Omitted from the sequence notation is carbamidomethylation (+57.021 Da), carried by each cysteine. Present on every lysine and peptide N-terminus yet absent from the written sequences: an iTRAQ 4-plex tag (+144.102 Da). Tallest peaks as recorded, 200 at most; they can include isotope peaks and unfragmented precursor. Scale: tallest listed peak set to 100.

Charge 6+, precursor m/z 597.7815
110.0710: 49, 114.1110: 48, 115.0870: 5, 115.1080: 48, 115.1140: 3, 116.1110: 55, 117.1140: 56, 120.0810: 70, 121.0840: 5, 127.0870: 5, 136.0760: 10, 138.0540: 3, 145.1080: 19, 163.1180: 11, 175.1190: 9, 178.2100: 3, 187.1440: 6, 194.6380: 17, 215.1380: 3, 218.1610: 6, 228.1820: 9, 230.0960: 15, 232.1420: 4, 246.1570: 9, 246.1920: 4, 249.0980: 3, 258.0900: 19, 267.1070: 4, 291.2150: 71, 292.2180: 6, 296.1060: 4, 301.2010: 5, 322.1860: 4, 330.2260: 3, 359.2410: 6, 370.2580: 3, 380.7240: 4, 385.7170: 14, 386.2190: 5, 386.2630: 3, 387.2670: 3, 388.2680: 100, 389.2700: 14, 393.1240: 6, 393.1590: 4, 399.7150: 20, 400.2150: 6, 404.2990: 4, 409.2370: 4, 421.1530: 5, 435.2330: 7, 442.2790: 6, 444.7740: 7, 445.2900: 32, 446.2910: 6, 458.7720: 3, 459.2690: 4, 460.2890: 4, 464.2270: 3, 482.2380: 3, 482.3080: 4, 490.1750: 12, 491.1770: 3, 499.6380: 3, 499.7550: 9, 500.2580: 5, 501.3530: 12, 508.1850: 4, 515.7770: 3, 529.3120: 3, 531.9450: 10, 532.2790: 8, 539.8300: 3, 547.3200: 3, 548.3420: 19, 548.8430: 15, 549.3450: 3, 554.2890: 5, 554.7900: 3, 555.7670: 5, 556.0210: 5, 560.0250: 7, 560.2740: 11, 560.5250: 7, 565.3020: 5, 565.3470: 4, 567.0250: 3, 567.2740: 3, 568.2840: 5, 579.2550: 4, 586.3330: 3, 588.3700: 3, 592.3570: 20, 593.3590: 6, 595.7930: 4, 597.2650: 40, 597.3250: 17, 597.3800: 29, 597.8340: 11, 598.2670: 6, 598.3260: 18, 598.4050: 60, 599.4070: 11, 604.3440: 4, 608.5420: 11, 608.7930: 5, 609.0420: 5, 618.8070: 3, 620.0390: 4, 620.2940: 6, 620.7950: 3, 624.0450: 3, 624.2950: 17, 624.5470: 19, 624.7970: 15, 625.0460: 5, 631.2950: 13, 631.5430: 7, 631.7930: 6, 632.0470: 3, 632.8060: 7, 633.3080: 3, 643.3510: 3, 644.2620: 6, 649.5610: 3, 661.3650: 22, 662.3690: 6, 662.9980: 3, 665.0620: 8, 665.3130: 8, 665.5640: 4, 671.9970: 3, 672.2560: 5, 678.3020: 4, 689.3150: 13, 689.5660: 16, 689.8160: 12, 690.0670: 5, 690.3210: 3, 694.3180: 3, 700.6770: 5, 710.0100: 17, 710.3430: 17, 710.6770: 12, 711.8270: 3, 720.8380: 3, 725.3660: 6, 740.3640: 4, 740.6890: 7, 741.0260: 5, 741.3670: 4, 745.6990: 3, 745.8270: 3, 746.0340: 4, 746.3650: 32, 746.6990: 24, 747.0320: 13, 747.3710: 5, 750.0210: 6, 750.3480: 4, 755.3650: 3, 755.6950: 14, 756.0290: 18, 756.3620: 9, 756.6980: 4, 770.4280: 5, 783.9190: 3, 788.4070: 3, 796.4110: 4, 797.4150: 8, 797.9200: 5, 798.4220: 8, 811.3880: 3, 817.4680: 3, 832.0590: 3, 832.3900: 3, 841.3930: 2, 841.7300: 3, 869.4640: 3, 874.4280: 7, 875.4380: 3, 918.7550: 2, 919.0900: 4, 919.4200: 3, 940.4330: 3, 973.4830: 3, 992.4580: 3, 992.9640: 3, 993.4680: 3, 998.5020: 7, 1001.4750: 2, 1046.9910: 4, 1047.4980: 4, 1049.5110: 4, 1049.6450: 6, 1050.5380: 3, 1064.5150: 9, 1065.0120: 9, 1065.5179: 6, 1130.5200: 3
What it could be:
#1 TLTSGGHAEHEGKPYCNHPCYSAM[+15.9949]FGPK	99%
Modifications: oxidation on M24
Precursor error: -5.5 ppm
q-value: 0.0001
Protein match: Cysteine-rich protein 1 (Crip1, P63254)
Organism: Mus musculus
Observed mass: 3580.645 Da
Stretches of unproven order: G12-K13, P14-C16, P19-C20, Y21-M24
Peak labels:
  388.2680 y2
  291.2150 y1
  120.0810 Imm-F
  117.1140 tag reporter
  116.1110 tag reporter
  110.0710 Imm-H
  114.1110 tag reporter
  115.1080 tag reporter
  445.2900 y3
  661.3650 b6
  592.3570 y4
  399.7150 b7^2
  145.1080 intact tag
  258.0900 int PC
  756.0290 b18^3+i
  194.6380 y2^2
  710.0100 b17^3
  710.3430 b17^3+i
  230.0960 int PC-28
  755.6950 b18^3
  389.2700 y2+i
  710.6770 b17^3+2i
  136.0760 Imm-Y
  531.9450 b13^3
  499.7550 b9^2
  756.3620 b18^3+2i
  1064.5150 b17^2
  246.1570 b1
  1065.0120 b17^2+i
  532.2790 b13^3+i
  797.4150 b13^2
  798.4220 b13^2+2i
  632.8060 b11^2
  435.2330 b8^2
  998.5020 b9
  292.2180 y1+i
  442.2790 b3-18
  662.3690 b6+i
  359.2410 b2
  446.2910 y3+i
  1065.5179 b17^2+2i
  187.1440 int LT-28
  218.1610 a1
  593.3590 y4+i
  400.2150 b7^2+i
  500.2580 b9^2+i
  672.2560 int PYCNH
  421.1530 int PYC
  121.0840 Imm-F+i
  568.2840 b10^2
  797.9200 b13^2+i
  756.6980 b18^3+3i
  460.2890 b3
  508.1850 int PCYS
  604.3440 b5
  459.2690 int EGK
  267.1070 int EH
  115.1140 tag reporter
  586.3330 b5-18
  869.4640 b8
  841.7300 b20^3+i
  330.2260 int GK
  215.1380 int LT
  529.3120 b4-18
  671.9970 b16^3
  370.2580 y2-18
  547.3200 b4
  643.3510 b6-18
  633.3080 b11^2+i
  788.4070 b13-18^2
  249.0980 int EH-18
  841.3930 b20^3

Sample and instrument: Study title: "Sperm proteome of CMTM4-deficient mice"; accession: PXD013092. The biological source of the sample is Mus musculus. Conditions of this sample: material: sperm; itraq mix: Cmtm4 knockout and wild type. Digestion: trypsin. Note that the instrument was Q Exactive.